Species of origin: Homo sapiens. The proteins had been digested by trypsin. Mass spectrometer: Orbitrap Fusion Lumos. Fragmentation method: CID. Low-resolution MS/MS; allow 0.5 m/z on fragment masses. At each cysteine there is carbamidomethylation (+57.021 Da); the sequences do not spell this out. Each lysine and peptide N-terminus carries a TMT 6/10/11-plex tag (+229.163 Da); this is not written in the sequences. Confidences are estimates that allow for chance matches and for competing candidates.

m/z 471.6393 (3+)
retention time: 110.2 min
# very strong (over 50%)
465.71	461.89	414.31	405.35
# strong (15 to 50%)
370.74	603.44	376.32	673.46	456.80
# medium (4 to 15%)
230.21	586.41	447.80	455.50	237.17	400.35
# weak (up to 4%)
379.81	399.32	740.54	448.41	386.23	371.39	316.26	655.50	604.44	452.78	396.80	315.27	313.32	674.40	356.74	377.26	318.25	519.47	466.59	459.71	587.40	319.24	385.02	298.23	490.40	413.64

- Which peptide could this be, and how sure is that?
  FLLHSLPK (confidence 99%)

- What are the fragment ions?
  465.71 p-H2O+++, 461.89 b_6-H2O++ or y_6++, 414.31 b_5++, 405.35 b_5-H2O++ or y_5++, 370.74 b_4++, 603.44 b_3+, 376.32 y_1+, 673.46 y_4+, 586.41 y_3+, 237.17 y_2++, 740.54 b_4+, 604.44 b_3+ M+1, 674.40 y_4+ M+1, 587.40 y_3+ M+1